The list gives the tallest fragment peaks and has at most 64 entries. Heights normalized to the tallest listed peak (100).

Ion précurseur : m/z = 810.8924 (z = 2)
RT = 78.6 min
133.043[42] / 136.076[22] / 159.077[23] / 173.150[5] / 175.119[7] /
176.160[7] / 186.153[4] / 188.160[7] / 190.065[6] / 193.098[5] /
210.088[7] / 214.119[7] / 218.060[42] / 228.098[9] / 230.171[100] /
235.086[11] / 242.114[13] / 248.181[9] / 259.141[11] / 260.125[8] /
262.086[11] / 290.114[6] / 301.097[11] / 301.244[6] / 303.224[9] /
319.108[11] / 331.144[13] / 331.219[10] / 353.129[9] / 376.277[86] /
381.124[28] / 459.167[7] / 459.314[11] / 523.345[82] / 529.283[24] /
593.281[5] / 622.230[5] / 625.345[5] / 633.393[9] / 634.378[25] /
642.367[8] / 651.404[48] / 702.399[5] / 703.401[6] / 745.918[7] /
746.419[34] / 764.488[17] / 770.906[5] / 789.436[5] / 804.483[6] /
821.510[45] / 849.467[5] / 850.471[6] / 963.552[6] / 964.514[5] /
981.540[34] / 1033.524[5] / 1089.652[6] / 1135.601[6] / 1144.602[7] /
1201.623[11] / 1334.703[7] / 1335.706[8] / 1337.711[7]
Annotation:
| m/z | ion |
|---|---|
| 376.277 | y1 |
| 523.345 | y2 |
| 651.404 | y3 |
| 764.488 | y4 |
| 821.510 | y5 |
| 981.540 | y6 |
| 1144.602 | y7 |
| 1201.623 | y8 |
| 159.077 | b2 |
| 260.125 | b3 |
| 633.393 | y3-H2O |
| 634.378 | y3-NH3 |
| 804.483 | y5-NH3 |
| 964.514 | y6-NH3 |
| 242.114 | b3-H2O |
| 459.167 | b5-H2O |
| 622.230 | b6-H2O |
| 190.065 | int. C[+57.0215]G-CO |
| 218.060 | int. C[+57.0215]G |
| 262.086 | int. TC[+57.0215] |
| 301.097 | int. GTC[+57.0215]-H2O |
| 319.108 | int. GTC[+57.0215] |
| 331.144 | int. C[+57.0215]GL |
| 381.124 | int. C[+57.0215]GY |
| 133.043 | imm C(cam) |
| 136.076 | imm Y |
| 230.171 | tag ion |
Suggested sequence: TGTC[+57.0215]GYC[+57.0215]GLQFK[+229.1629]
Chance of being right: 0.99
Modifications: carbamidomethylation on C4, carbamidomethylation on C7 and a TMT 6/10/11-plex tag on K12
Molecular formula: C67[13C]4H110N17[15N]O21S2
Monoisotopic mass: 1619.7639 Da
Mass error: +3.9 ppm
Share of listed intensity explained: 70%
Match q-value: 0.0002
Neutral mass: 1619.770 Da
Residues whose order the peaks leave open: T1-G2

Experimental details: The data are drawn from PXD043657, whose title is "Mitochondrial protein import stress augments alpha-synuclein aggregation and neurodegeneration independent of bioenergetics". This one is from Mus musculus. Sample conditions: material: spinal cord, Triton X-100 insoluble fraction; extract: 0.5% Triton X-100 insoluble fraction. The digest was prepared with trypsin. Source instrument: Orbitrap Fusion Lumos.